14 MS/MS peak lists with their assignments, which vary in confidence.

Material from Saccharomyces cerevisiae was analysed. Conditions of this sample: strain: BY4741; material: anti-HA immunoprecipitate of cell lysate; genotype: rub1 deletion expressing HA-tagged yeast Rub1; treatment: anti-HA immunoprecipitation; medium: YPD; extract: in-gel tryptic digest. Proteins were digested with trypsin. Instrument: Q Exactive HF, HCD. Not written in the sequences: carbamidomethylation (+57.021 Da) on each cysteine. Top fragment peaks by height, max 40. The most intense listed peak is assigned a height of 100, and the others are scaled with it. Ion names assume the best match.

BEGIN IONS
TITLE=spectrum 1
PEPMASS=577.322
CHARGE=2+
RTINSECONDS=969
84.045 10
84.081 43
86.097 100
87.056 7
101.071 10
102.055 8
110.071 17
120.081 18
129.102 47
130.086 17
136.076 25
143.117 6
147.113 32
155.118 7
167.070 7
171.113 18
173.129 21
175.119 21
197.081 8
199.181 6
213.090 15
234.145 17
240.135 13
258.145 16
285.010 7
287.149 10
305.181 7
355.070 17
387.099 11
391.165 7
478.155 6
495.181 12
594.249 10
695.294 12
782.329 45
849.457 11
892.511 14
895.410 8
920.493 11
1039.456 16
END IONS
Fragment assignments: y1 = 147.113 | y2 = 234.145 | y3 = 305.181 | b7 = 849.457 | b8 = 920.493 | y1-H2O = 129.102 | y1-NH3 = 130.086 | b2-NH3 = 287.149 | imm(K-NH3) = 84.081 | imm(L/I) = 86.097 | imm(F) = 120.081 | imm(Y) = 136.076
ID: FRPYLTAASK
How sure: 0.90
Explained intensity: 49%
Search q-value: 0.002

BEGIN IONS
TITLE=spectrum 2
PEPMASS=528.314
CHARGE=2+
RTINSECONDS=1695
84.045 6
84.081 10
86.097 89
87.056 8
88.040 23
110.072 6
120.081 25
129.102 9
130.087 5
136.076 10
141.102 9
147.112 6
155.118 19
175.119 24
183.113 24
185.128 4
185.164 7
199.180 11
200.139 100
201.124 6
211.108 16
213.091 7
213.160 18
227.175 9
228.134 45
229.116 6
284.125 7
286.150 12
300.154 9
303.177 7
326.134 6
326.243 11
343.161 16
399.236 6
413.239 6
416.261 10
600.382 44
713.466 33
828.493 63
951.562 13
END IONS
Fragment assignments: y1 = 175.119 | y2 = 303.177 | y3 = 416.261 | y5 = 600.382 | y6 = 713.466 | y7 = 828.493 | b2 = 228.134 | b3 = 343.161 | y2-NH3 = 286.150 | y3-NH3 = 399.236 | b2-NH3 = 211.108 | b3-NH3 = 326.134 | a1 = 87.056 | a2 = 200.139 | int(IA) = 185.128 | int(LL-CO) = 199.180 | int(LD-CO) = 201.124 | int(LL) = 227.175 | int(LD) = 229.116 | int(DIA) = 300.154 | int(LDIA) = 413.239 | imm(Q-NH3) = 84.045 | imm(L/I) = 86.097 | imm(D) = 88.040
ID: NLDIALLQR
How sure: 0.99
Explained intensity: 75%
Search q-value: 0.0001

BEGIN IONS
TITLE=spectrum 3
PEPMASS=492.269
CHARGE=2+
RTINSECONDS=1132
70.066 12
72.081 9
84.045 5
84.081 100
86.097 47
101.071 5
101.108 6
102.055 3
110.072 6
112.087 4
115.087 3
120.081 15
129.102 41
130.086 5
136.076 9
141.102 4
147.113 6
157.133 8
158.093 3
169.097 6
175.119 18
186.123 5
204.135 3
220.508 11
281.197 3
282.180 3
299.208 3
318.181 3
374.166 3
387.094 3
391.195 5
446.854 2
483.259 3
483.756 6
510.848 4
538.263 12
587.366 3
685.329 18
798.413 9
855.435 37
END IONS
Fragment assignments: y1 = 175.119 | y3 = 391.195 | y4 = 538.263 | y5 = 685.329 | y6 = 798.413 | y7 = 855.435 | b2 = 186.123 | b3 = 299.208 | y1-NH3 = 158.093 | y3-NH3 = 374.166 | b2-NH3 = 169.097 | b3-H2O = 281.197 | b3-NH3 = 282.180 | a1 = 101.108 | precursor-H2O 2+ = 483.259 | precursor-NH3 2+ = 483.756 | int(GLF) = 318.181 | imm(E-H2O) = 84.045 | imm(K-NH3) = 84.081 | imm(L/I) = 86.097 | imm(E) = 102.055 | imm(R-NH3) = 112.087 | imm(F) = 120.081
ID: KGLFFSER
How sure: 0.99
Explained intensity: 70%
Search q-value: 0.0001

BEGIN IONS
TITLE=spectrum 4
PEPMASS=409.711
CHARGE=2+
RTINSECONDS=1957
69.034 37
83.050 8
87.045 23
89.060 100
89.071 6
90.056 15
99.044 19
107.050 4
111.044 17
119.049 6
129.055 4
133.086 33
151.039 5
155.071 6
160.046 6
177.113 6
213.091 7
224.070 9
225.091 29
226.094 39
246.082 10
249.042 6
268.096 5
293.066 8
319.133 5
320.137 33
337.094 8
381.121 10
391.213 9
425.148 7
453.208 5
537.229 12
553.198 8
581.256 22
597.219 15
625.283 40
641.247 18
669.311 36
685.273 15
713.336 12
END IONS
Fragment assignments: none made
ID: no confident match

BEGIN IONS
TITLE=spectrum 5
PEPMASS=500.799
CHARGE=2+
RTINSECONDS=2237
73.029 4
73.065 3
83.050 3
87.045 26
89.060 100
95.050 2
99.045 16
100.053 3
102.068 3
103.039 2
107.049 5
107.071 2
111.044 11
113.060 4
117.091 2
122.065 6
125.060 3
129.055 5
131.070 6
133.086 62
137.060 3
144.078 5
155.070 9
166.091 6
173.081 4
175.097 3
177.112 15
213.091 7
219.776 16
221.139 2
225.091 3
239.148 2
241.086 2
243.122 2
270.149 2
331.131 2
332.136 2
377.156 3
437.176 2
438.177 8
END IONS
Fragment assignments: none made
ID: no confident match

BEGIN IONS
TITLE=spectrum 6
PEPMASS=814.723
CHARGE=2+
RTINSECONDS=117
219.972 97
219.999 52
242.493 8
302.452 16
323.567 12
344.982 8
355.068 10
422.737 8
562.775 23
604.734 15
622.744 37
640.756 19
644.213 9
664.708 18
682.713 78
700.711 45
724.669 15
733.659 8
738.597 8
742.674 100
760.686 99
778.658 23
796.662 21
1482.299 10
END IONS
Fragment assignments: none made
ID: no peptide assigned

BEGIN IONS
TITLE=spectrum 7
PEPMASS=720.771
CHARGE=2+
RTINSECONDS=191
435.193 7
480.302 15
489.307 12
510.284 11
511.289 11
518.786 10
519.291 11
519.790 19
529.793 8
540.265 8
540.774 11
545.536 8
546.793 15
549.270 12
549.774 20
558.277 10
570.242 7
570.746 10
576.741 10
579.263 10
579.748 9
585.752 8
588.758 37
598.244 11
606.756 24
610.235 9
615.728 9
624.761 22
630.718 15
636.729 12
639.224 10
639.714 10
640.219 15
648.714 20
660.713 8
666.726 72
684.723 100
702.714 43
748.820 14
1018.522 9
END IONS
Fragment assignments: none made
ID: unassigned

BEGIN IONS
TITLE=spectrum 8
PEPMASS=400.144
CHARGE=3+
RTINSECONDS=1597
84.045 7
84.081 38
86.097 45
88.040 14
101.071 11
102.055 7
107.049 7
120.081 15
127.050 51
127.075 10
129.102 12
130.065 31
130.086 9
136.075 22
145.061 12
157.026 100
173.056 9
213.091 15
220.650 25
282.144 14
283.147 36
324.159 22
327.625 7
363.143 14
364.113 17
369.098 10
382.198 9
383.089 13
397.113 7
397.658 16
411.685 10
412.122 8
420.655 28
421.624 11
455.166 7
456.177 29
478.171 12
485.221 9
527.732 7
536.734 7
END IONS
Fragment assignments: none made
ID: none found

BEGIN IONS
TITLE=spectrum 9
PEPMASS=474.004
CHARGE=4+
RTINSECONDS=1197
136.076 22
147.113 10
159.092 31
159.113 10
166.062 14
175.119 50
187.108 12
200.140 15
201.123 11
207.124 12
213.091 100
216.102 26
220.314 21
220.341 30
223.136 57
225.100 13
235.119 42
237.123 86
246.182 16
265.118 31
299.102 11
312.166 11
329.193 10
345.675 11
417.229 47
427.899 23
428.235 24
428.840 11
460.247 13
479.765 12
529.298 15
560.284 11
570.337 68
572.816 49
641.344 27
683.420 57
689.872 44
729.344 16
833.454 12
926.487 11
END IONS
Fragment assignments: y1 = 175.119 | y3 2+ = 223.136 | y7 2+ = 479.765 | y8 2+ = 529.298 | y9 2+ = 572.816 | y10 2+ = 641.344 | y10 3+ = 427.899 | y11 2+ = 689.872 | y11 3+ = 460.247 | b2 = 200.140 | y3-NH3 = 428.235 | y5-NH3 = 729.344 | imm(W) = 159.092
ID: AKWEPHSVVIWDNRR
How sure: 0.99
Explained intensity: 34%
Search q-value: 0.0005

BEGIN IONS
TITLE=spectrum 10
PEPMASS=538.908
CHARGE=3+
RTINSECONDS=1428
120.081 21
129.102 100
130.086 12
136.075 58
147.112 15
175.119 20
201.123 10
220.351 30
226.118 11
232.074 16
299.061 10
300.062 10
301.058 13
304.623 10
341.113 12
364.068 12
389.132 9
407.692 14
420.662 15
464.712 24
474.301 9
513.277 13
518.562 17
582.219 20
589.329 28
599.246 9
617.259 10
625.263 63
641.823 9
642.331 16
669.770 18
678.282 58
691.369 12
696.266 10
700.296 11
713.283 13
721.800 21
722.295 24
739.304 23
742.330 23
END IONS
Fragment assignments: none made
ID: none found

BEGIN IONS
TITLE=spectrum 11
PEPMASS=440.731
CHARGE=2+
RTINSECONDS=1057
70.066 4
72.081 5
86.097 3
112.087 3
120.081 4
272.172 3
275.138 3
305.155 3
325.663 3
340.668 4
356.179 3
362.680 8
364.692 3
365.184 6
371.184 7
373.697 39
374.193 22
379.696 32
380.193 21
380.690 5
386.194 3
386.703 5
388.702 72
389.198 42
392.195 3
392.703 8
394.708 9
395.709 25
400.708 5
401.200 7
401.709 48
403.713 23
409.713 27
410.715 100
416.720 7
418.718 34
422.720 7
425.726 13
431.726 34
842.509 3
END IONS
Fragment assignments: none made
ID: not identified

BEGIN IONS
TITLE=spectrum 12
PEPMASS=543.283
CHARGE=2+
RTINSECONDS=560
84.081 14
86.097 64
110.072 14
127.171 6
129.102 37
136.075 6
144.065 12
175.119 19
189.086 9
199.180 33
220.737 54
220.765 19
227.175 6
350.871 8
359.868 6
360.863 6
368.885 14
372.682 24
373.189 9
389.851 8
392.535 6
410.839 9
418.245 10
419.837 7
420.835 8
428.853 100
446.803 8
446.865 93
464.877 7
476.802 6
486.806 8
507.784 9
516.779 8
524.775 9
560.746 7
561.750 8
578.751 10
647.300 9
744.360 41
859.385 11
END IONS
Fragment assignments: y1 = 175.119 | y3 = 418.245 | y5 = 647.300 | y6 = 744.360 | y6 2+ = 372.682 | y7 = 859.385 | b2 = 227.175 | a2 = 199.180 | imm(K-NH3) = 84.081 | imm(L/I) = 86.097
ID: LLDPNDKDR
How sure: 0.80

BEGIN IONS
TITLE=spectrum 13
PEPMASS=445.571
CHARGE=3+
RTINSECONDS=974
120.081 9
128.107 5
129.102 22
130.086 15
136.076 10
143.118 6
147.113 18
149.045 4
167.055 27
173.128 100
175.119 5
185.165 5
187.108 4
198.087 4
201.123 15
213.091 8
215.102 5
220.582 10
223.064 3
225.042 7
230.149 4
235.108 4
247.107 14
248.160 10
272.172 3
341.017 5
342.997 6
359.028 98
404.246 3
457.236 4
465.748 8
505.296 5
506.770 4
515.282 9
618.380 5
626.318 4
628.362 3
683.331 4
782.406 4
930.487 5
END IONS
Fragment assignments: none made
ID: unknown

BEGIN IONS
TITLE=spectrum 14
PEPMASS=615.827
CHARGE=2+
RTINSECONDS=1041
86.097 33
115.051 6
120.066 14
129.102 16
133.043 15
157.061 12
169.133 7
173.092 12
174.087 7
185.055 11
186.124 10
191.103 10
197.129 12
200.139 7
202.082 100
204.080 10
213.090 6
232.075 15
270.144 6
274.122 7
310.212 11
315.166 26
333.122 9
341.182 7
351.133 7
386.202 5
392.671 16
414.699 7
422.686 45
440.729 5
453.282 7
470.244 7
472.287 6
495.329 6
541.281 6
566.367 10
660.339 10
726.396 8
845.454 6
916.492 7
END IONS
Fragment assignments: y7 = 845.454 | b2 = 200.139 | b4 = 386.202 | b6-NH3 2+ = 270.144 | imm(L/I) = 86.097
ID: KAADGLKDEQR
How sure: 0.30